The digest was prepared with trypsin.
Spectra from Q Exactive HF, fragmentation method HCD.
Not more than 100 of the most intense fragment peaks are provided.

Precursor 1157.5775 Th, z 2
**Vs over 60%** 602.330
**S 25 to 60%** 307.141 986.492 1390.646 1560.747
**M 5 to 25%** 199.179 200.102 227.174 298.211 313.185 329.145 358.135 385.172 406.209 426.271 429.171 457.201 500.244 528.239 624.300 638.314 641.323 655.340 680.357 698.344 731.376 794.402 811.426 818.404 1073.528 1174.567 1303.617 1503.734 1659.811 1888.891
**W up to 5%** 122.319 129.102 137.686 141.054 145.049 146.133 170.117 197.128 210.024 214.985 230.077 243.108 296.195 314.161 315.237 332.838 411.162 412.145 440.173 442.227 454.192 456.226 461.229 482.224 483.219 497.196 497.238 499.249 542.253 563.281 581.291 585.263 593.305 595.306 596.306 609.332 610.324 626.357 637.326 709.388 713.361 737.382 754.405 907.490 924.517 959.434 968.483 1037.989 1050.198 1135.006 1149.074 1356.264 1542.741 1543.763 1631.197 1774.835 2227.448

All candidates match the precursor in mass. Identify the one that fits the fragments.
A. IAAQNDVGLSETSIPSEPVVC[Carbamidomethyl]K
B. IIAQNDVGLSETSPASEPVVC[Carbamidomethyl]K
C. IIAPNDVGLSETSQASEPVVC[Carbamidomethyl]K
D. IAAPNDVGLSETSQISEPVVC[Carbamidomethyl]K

B
b and y ions matched: 5 for A, 22 for B, 7 for C and 5 for D.

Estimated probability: 99%
Identified fragments:
| m/z | ion |
|---|---|
| 129.10 | y1-H2O+ |
| 197.13 | internal PV |
| 199.18 | a2+ |
| 200.10 | internal AQ |
| 227.17 | b2+ |
| 230.08 | internal ND |
| 243.11 | internal QN |
| 296.20 | internal PVV |
| 298.21 | b3+ |
| 307.14 | y2+ |
| 313.19 | internal IAQ |
| 329.15 | internal NDV |
| 358.14 | internal QND |
| 385.17 | internal PASE |
| 406.21 | y3+ |
| 426.27 | b4+ |
| 429.17 | internal AQND |
| 456.23 | internal PVVC[Carbamidomethyl] |
| 457.20 | internal QNDV |
| 482.22 | internal PASEP |
| 581.29 | internal PASEPV |
| 602.33 | y5+ |
| 637.33 | b6-H2O+ |
| 638.31 | b6-NH3+ |
| 655.34 | b6+ |
| 713.36 | y6-H2O+ |
| 731.38 | y6+ |
| 737.38 | b7-NH3+ |
| 754.41 | b7+ |
| 794.40 | b8-NH3+ |
| 811.43 | b8+ |
| 818.40 | y7+ |
| 907.49 | b9-NH3+ |
| 924.52 | b9+ |
| 968.48 | y9-H2O+ |
| 986.49 | y9+ |
| 1073.53 | y10+ |
| 1149.07 | parent-NH3++ |
| 1174.57 | y11+ |
| 1303.62 | y12+ |
| 1390.65 | y13+ |
| 1503.73 | y14+ |
| 1542.74 | y15-H2O+ |
| 1560.75 | y15+ |
| 1659.81 | y16+ |
| 1774.84 | y17+ |
| 1888.89 | y18+ |